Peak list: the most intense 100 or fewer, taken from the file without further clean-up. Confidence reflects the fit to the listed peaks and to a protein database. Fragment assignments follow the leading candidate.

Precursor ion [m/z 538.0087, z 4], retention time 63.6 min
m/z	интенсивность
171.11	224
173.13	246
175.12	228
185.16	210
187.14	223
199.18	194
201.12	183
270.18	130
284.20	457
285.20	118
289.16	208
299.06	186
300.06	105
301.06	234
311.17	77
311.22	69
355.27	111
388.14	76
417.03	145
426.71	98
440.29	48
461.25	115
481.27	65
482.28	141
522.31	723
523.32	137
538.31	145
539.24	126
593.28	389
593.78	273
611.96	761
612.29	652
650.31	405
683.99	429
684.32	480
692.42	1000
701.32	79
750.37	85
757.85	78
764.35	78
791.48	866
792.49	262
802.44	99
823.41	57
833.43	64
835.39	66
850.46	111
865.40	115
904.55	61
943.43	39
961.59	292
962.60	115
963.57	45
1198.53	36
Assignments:
* 175.12 = y1
* 289.16 = y2
* 426.71 = y6 2+
* 593.28 = y9 2+
* 701.32 = y11 2+
* 757.85 = y12 2+
* 611.96 = y14 3+
* 650.31 = y15 3+
* 683.99 = y16 3+
* 201.12 = b2
* 835.39 = y6-NH3
* 173.13 = a2
* 593.78 = y9 2+ isotope
* 612.29 = y14 3+ isotope
* 684.32 = y16 3+ isotope
Suggested sequence: VTDYRITDFGEFMRENR, 0.99
Mods: none
Molecular formula: C93H141N27O30S
Monoisotopic mass: 2148.0058 Da
Cleavages seen: 9 of 16
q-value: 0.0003
Residues whose order the peaks leave open: Y4-R5, T7-D8, F9-E11, F12-E15

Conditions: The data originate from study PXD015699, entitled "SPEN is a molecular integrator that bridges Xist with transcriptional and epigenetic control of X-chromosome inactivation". The origin of the sample is Mus musculus. Experimental condition: material: nuclear extract; extract: GFP-trap immunoprecipitate. Proteins were cut into peptides with trypsin. The fragmentation method was HCD, and the measurements were made on Q Exactive HF-X.